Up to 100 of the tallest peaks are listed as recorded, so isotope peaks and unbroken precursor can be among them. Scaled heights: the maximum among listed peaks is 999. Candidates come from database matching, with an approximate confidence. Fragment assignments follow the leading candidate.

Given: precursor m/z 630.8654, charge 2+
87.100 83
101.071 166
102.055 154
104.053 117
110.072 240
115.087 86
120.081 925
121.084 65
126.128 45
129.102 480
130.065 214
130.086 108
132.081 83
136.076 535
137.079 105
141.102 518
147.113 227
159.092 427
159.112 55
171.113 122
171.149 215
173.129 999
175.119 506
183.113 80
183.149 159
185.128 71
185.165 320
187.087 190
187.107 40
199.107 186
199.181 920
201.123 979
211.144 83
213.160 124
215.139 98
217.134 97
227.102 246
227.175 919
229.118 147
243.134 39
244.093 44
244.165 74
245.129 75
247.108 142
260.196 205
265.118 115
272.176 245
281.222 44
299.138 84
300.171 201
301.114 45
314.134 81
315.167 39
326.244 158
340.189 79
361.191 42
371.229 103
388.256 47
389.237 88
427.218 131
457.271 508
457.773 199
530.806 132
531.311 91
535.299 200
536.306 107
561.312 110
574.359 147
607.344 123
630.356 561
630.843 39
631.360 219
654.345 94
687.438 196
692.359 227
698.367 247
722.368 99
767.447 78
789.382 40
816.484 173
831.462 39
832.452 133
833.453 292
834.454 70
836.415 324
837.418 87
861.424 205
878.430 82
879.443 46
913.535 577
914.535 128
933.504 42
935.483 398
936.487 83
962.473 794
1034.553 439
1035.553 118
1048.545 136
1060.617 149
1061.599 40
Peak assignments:
101.071: imm. Q
102.055: imm. E
120.081: imm. F
121.084: imm. F isotope
129.102: y1-H2O
130.086: y1-NH3
147.113: y1
173.129: a2
183.113: b2-H2O
201.123: b2
260.196: y2
315.167: int SVQ
340.189: int PEI
371.229: y3-NH3
388.256: y3
427.218: int PEIS
457.271: y8++
457.773: y8++ isotope
530.806: y9++
531.311: y9++ isotope
574.359: y5
654.345: int PEISVQ
687.438: y6
816.484: y7
913.535: y8
914.535: y8 isotope
Top candidate: TVFPEISVQLK, confident
Elemental formula: C59H97N13O17; Intensity explained: 34%; Bonds covered: 8 of 10; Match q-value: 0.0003; From protein: Small ribosomal subunit protein uS8 (rpsH, Q1D761); Residues: 61-71; Precursor neutral mass: 1259.716 Da; Stretches of unproven order: T1-V2, S7-V8
Looks chimeric with: LLVVNDAFELK [z=2] - b2 227.175, b3 326.244, y3 389.237, y4 536.306, y5 607.344, y6 722.368, y7 836.415, y8 935.483, y9 1034.553

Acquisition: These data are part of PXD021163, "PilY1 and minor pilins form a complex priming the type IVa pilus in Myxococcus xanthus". Species sampled: Myxococcus xanthus DK 1622. The sample: strain: DK1622 derivative. The digest was prepared with trypsin. Instrument | Q Exactive.